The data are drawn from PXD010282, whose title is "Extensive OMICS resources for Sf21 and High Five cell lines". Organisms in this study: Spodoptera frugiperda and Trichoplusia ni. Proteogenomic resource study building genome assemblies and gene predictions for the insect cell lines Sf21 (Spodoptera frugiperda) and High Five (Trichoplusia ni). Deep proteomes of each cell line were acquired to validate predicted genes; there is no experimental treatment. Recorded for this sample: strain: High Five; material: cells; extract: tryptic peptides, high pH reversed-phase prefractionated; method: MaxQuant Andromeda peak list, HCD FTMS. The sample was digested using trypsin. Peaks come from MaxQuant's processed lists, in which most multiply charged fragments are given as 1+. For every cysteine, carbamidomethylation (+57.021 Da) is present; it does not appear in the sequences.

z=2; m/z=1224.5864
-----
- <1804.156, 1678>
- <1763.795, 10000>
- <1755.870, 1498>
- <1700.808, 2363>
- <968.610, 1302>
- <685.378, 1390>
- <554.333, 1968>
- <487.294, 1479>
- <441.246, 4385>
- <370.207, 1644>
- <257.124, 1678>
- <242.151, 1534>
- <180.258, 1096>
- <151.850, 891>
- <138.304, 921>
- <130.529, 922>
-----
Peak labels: 1763.795 y16; 242.151 b3 +ALG; 441.246 b5 +AQ; 554.333 b6 +I; 685.378 b7 +M; 257.124 internal-GAQ
ID: ALGAQIMPDLWSNSNNNVM[Oxidation]GTAK 60%
Precursor neutral mass: 2447.158 Da